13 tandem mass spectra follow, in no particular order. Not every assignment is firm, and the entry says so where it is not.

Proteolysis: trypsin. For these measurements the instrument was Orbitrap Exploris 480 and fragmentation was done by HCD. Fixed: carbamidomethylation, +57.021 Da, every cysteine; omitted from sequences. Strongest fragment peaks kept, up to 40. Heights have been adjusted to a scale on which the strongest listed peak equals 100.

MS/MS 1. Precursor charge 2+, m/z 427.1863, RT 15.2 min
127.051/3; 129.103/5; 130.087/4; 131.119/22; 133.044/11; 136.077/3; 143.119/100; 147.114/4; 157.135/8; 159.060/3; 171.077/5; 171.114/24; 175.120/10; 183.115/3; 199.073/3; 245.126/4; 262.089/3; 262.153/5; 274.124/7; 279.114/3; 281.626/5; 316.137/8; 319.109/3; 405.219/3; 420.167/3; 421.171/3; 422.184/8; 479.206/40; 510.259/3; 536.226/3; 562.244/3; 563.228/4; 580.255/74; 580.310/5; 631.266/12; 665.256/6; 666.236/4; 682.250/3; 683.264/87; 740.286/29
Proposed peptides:
* LCTGCSR (confident)
Theoretical neutral mass: 852.3582 Da
Explained intensity: 38%
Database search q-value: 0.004
Cleavage: one end was not made by the enzyme
Fragment annotation: y1+ 175.120 | y2+ 262.153 | y3+ 422.184 | y4+ 479.206 | y5+ 580.255 | y6+ 740.286 | b2+ 274.124 | y2-NH3+ 245.126 | y5-H2O+ 562.244 | y5-NH3+ 563.228 | y5-H2O++ 281.626 | int. CTG 319.109 | imm C(cam) 133.044

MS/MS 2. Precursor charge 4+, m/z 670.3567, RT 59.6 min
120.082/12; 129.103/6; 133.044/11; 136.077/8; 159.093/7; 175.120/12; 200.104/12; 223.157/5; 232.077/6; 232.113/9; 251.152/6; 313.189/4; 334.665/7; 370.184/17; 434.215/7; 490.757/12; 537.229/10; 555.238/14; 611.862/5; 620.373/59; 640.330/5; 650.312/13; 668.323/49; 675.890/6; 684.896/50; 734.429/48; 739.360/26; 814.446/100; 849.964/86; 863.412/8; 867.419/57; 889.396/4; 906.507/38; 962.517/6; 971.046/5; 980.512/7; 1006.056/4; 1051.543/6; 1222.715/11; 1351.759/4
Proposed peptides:
* HLCGSLAQLACVEPVRLQAWLTR (confident)
Theoretical neutral mass: 2677.3945 Da
Explained intensity: 92%
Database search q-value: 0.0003
Cleavage: one end was not made by the enzyme
Fragment annotation: y1+ 175.120 | y10++ 620.373 | y11++ 684.896 | y12++ 734.429 | y13++ 814.446 | y14++ 849.964 | y15++ 906.507 | y17++ 1006.056 | b2+ 251.152 | b5+ 555.238 | b6+ 668.323 | b6++ 334.665 | b7+ 739.360 | b7++ 370.184 | b8+ 867.419 | b8++ 434.215 | b9+ 980.512 | b9++ 490.757 | b10+ 1051.543 | y10-NH3+ 1222.715 | y10-NH3++ 611.862 | y11-NH3+ 1351.759 | y11-H2O++ 675.890 | b5-H2O+ 537.229 | b6-H2O+ 650.312 | a2+ 223.157 | a6+ 640.330 | int. AQ 200.104 | int. AC 232.077 | int. LAQ 313.189 | imm C(cam) 133.044 | imm W 159.093

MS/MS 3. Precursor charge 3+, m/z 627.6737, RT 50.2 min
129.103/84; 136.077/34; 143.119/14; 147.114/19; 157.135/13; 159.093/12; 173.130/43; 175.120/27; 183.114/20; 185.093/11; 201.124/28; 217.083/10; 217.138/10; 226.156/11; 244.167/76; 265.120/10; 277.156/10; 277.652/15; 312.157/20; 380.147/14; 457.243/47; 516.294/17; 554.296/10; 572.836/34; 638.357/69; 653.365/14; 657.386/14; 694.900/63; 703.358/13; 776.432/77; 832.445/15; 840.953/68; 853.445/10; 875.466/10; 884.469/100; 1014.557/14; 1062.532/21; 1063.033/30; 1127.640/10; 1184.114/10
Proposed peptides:
* LSEYLMIQQTPFVRR (confident)
Theoretical neutral mass: 1879.9978 Da
Explained intensity: 62%
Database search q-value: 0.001
Cleavage: one end was not made by the enzyme
Fragment annotation: y1+ 175.120 | y8++ 516.294 | y9++ 572.836 | y10++ 638.357 | y11++ 694.900 | y12++ 776.432 | y13++ 840.953 | y14++ 884.469 | b2+ 201.124 | y5-NH3+ 657.386 | y8-NH3+ 1014.557 | y9-NH3+ 1127.640 | y13-NH3++ 832.445 | y14-H2O++ 875.466 | b2-H2O+ 183.114 | b3-H2O+ 312.157 | a2+ 173.130 | int. SE 217.083 | int. YL 277.156 | int. SEY 380.147 | imm Y 136.077

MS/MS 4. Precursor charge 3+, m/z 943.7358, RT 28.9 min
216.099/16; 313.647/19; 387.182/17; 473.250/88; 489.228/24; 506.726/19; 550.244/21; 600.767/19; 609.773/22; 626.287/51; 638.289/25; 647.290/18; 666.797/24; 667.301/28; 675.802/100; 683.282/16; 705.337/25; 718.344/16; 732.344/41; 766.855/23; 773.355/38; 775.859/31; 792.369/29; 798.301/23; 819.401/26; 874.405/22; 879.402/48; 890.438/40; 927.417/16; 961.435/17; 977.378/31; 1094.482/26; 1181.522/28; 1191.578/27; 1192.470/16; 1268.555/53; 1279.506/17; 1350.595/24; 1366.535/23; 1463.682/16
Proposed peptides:
* RSNMHFTSSSTGGLSSSQSSYS[+79.9663]PSNR (confident)
Theoretical neutral mass: 2828.1821 Da
Explained intensity: 79%
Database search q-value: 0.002
Fragment annotation: y4+ 473.250 | y8+ 977.378 | y10+ 1192.470 | y11+ 1279.506 | y12+ 1366.535 | b4+ 489.228 | b5+ 626.287 | b5++ 313.647 | b6+ 773.355 | b6++ 387.182 | b7+ 874.405 | b8+ 961.435 | b12++ 647.290 | b13+ 1350.595 | b13++ 675.802 | b14+ 1463.682 | b14++ 732.344 | b15++ 775.859 | y6-H3PO4+ 705.337 | y7-H3PO4+ 792.369 | y8-H3PO4+ 879.402 | y11-H3PO4+ 1181.522 | y12-H3PO4+ 1268.555 | b11-H2O++ 609.773 | b12-H2O++ 638.289 | b13-H2O++ 666.797 | b15-H2O++ 766.855 | int. SQ 216.099 | b13-H2O++ iso1 667.301

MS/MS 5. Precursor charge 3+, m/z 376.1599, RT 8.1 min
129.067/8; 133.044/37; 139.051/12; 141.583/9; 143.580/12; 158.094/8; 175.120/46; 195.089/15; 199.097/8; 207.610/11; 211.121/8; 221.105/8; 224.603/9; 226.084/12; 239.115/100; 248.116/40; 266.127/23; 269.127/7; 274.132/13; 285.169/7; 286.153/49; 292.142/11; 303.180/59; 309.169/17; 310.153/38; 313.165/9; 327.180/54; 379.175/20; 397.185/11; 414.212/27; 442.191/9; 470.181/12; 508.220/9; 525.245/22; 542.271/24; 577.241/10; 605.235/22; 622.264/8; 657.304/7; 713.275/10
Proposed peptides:
* HTACNEQ[-17.0265]QR (possible)
* HTACNEQQ[-17.0265]R (unlikely)
Too few site-determining ions to place the modification firmly.
Fragment annotation under the best match: y1+ 175.120 | y2+ 303.180 | y3+ 414.212 | y3++ 207.610 | y5+ 657.304 | b2+ 239.115 | b3+ 310.153 | b4+ 470.181 | b6+ 713.275 | y1-NH3+ 158.094 | y2-H2O+ 285.169 | y2-NH3+ 286.153 | y2-NH3++ 143.580 | y3-NH3+ 397.185 | y3-NH3++ 199.097 | y4-H2O+ 525.245 | b2-H2O+ 221.105 | b3-H2O+ 292.142 | a2+ 211.121 | a4+ 442.191 | imm C(cam) 133.044

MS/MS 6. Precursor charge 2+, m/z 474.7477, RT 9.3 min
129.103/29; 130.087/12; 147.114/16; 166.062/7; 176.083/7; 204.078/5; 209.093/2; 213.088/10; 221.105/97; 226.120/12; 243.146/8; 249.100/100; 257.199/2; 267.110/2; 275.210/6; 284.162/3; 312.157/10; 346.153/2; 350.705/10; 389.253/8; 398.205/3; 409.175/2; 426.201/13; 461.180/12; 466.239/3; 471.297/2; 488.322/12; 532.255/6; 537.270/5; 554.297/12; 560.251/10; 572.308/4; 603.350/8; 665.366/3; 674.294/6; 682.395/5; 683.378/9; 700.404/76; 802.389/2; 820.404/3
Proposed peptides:
* [-18.0106]-EHPDVNKK (likely)
Fragment annotation: y1+ 147.114 | y2+ 275.210 | y3+ 389.253 | y4+ 488.322 | y5+ 603.350 | y6+ 700.404 | y6++ 350.705 | b2+ 249.100 | b3+ 346.153 | b4+ 461.180 | b5+ 560.251 | b6+ 674.294 | b7+ 802.389 | y1-H2O+ 129.103 | y1-NH3+ 130.087 | y2-H2O+ 257.199 | y4-NH3+ 471.297 | y6-H2O+ 682.395 | y6-NH3+ 683.378 | a2+ 221.105 | a5+ 532.255 | precursor-NH3++ 466.239 | int. PD 213.088 | int. NK 243.146 | int. PDV 312.157 | int. PDVN 426.201 | int. PDVNK 554.297

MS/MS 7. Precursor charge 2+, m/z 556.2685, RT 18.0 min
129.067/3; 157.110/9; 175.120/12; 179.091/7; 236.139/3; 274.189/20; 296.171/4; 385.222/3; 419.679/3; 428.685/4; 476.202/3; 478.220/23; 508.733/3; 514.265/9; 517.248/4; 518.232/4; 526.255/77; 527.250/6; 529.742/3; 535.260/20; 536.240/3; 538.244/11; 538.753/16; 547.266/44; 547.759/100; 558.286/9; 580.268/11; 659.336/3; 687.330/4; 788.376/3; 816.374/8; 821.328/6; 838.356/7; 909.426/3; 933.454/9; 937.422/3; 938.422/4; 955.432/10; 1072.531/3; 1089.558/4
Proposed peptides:
* GAAAMREEVR and a sodium ion in place of a proton (+21.982 Da), position not fixed by the fragments (probable)
Fragment annotation: y1+ 175.120 | y2+ 274.189 | b2+ 129.067 | b6+ 558.286 | b7+ 687.330 | b8+ 838.356 | b8++ 419.679 | b9+ 937.422 | y1-H2O+ 157.110 | b8-NH3+ 821.328 | a7+ 659.336 | a9+ 909.426 | precursor-H2O++ 547.266 | precursor-NH3++ 547.759 | b9+ iso1 938.422

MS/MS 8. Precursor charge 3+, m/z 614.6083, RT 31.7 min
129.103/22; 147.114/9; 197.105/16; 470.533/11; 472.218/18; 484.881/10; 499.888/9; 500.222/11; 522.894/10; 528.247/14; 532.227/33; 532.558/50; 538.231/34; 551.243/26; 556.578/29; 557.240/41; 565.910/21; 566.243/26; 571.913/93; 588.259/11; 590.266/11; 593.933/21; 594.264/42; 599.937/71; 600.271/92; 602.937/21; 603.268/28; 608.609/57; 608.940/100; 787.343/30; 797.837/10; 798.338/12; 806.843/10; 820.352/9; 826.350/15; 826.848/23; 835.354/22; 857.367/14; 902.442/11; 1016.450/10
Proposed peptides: no peptide assigned

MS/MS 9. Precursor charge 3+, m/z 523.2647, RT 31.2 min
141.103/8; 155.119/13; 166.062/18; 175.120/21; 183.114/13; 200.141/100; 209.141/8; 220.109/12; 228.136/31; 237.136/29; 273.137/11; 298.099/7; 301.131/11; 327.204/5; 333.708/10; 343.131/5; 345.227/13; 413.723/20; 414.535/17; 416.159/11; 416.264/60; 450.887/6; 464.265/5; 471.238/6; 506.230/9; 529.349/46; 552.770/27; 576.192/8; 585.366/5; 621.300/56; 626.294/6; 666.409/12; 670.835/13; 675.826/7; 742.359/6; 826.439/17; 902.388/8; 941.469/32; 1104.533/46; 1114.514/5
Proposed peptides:
* NIVHYDCHLAAVR (confident)
Theoretical neutral mass: 1566.7725 Da
Explained intensity: 86%
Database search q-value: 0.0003
Cleavage: one end was not made by the enzyme
Fragment annotation: y1+ 175.120 | y3+ 345.227 | y4+ 416.264 | y5+ 529.349 | y6+ 666.409 | y6++ 333.708 | y7+ 826.439 | y7++ 413.723 | y8+ 941.469 | y8++ 471.238 | y9+ 1104.533 | y9++ 552.770 | y10++ 621.300 | y10+++ 414.535 | y11++ 670.835 | b2+ 228.136 | b3+ 327.204 | b4+ 464.265 | b6+ 742.359 | b7+ 902.388 | a2+ 200.141 | int. VH-CO 209.141 | int. VH 237.136 | int. HY-CO 273.137 | int. CH 298.099 | int. HY 301.131 | int. HYD 416.159 | int. HYDC 576.192

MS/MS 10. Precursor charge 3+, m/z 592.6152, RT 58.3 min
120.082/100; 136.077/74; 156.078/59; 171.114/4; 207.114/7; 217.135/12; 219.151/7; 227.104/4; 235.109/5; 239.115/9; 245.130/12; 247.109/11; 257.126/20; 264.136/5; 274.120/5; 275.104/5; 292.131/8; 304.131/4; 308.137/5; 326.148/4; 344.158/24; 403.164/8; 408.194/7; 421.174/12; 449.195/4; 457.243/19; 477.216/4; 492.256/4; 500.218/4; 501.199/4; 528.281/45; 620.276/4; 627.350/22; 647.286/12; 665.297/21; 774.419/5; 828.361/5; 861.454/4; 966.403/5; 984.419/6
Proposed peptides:
* QYEPFYSSFVALSTH (confident)
Theoretical neutral mass: 1774.8203 Da
Explained intensity: 92%
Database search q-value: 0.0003
Cleavage: one end was not made by the enzyme
Fragment annotation: y1+ 156.078 | y2+ 257.126 | y3+ 344.158 | y4+ 457.243 | y5+ 528.281 | y6+ 627.350 | y7+ 774.419 | y8+ 861.454 | b2+ 292.131 | b3+ 421.174 | b5+ 665.297 | b6+ 828.361 | y2-H2O+ 239.115 | y3-H2O+ 326.148 | b2-H2O+ 274.120 | b2-NH3+ 275.104 | b3-H2O+ 403.164 | b4-H2O+ 500.218 | b4-NH3+ 501.199 | b5-H2O+ 647.286 | b8-H2O+ 984.419 | a2+ 264.136 | int. VA 171.114 | int. SF-CO 207.114 | int. PF-CO 217.135 | int. EP 227.104 | int. SF 235.109 | int. PF 245.130 | int. PFY 408.194 | imm F 120.082 | imm Y 136.077

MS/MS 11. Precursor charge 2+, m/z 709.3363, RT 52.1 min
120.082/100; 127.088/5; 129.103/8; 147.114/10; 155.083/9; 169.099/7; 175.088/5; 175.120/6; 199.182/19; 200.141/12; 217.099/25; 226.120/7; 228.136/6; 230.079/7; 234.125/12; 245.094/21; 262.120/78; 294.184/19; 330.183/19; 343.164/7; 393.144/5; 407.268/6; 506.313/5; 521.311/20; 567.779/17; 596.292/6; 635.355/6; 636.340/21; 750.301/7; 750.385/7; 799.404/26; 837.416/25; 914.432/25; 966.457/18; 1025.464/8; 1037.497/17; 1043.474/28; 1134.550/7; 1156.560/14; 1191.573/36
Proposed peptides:
* FNIEDYN[+0.9840]NIFK (probable)
Theoretical neutral mass: 1416.6561 Da
Explained intensity: 63%
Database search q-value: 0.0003
Fragment annotation: y1+ 147.114 | y2+ 294.184 | y3+ 407.268 | y4+ 521.311 | y5+ 636.340 | y6+ 799.404 | y7+ 914.432 | y8+ 1043.474 | y9+ 1156.560 | b2+ 262.120 | y1-H2O+ 129.103 | y8-H2O+ 1025.464 | b2-NH3+ 245.094 | a2+ 234.125 | int. NI-CO 200.141 | int. NI 228.136 | int. N[+0.9840]N 230.079 | int. N[+0.9840]NI 343.164 | int. YN[+0.9840]N 393.144 | imm F 120.082

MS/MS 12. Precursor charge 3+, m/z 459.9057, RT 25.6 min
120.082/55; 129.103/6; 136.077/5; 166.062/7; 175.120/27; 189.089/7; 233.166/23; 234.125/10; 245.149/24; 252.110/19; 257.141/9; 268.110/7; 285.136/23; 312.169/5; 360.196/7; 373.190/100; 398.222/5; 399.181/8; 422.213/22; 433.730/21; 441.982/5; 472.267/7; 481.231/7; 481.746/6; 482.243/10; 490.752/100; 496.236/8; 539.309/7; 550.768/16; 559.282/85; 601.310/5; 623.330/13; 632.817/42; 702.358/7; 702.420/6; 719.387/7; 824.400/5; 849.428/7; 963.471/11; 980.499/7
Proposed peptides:
* IFHNFTETGRR (confident)
Theoretical neutral mass: 1376.6949 Da
Explained intensity: 87%
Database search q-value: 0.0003
Cleavage: one end was not made by the enzyme
Fragment annotation: y1+ 175.120 | y4++ 245.149 | y6+ 719.387 | y6++ 360.196 | y7++ 433.730 | y8+ 980.499 | y8++ 490.752 | y9++ 559.282 | y9+++ 373.190 | y10++ 632.817 | y10+++ 422.213 | b3+ 398.222 | y4-NH3+ 472.267 | y5-NH3+ 601.310 | y6-NH3+ 702.358 | y7-NH3+ 849.428 | y8-NH3+ 963.471 | y8-H2O++ 481.746 | y8-NH3++ 482.243 | y9-NH3++ 550.768 | a2+ 233.166 | int. HN 252.110 | int. FH-CO 257.141 | int. FH 285.136 | int. FHN 399.181 | imm F 120.082

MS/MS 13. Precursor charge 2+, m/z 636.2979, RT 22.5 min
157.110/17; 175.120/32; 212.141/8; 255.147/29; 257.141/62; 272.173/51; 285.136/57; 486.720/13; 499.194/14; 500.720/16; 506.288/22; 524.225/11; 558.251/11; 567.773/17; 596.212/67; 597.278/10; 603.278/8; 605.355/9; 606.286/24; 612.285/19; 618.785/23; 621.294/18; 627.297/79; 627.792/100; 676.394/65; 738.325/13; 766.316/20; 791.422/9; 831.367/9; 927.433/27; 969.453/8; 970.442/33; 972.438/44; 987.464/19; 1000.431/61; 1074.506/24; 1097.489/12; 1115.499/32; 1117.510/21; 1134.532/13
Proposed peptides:
* HFSSDAVPHPR with a sodium ion in place of a proton (+21.982 Da) (unlocalised) (probable)
Fragment annotation: y1+ 175.120 | y2+ 272.173 | y4+ 506.288 | y5+ 605.355 | y6+ 676.394 | y9+ 987.464 | y10+ 1134.532 | y10++ 567.773 | b2+ 285.136 | b5+ 596.212 | b7+ 766.316 | b9+ 1000.431 | b9++ 500.720 | b10+ 1097.489 | y1-H2O+ 157.110 | y2-NH3+ 255.147 | y9-H2O+ 969.453 | y9-NH3+ 970.442 | y10-NH3+ 1117.510 | a2+ 257.141 | a7+ 738.325 | a9+ 972.438 | precursor-H2O++ 627.297 | precursor-NH3++ 627.792